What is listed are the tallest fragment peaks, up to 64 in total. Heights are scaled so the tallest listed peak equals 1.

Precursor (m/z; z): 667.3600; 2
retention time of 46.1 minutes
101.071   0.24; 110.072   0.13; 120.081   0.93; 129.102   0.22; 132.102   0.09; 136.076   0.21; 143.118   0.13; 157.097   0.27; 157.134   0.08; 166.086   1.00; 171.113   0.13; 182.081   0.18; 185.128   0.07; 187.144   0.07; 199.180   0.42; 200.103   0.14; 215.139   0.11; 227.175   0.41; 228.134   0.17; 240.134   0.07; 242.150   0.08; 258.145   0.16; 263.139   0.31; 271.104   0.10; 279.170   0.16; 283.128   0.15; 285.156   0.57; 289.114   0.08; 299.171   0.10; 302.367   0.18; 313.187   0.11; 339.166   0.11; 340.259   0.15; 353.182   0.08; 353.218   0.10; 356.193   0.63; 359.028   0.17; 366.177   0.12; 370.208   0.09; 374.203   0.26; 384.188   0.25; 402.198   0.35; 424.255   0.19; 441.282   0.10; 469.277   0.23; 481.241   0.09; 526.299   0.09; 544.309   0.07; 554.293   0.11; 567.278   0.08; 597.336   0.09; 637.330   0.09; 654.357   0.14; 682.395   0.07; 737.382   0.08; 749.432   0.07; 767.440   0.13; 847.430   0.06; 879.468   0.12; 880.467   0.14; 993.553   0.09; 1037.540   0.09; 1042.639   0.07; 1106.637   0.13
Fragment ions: y1 = 166.086; y2 = 279.170; y6 = 567.278; y8 = 737.382; b2 = 157.097; b3 = 285.156; b4 = 356.193; b5 = 469.277; b6 = 597.336; b7 = 654.357; b8 = 767.440; y9-H2O = 847.430; b4-NH3 = 339.166; b7-NH3 = 637.330; b8-H2O = 749.432; b12-H2O = 1037.540; a2 = 129.102; a5 = 441.282; GI-CO internal = 143.118; AL-CO internal = 157.134; GI internal = 171.113; AL internal = 185.128; QA internal = 200.103; VQ internal = 228.134; IGS-H2O internal = 240.134; LQ internal = 242.150; IGS internal = 258.145; GSSG internal = 289.114; VQA internal = 299.171; QAL internal = 313.187; ALQG internal = 370.208; Imm-Q = 101.071; Imm-F = 120.081
Top hit: GVQALQGIGSSGLF
ID confidence: confident
Chemical formula: C59H96N16O19
Calculated mass: 1332.7038 Da
Precursor error: +1.3 ppm
Explained intensity: 57%
Backbone bonds with an ion: 9 of 13
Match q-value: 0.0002
Neutral mass: 1332.705 Da
Residues whose order the peaks leave open: G1-V2, G9-G12

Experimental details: Organism: Legionella pneumophila. The sample was digested using trypsin. Run on Q Exactive, fragmented with HCD.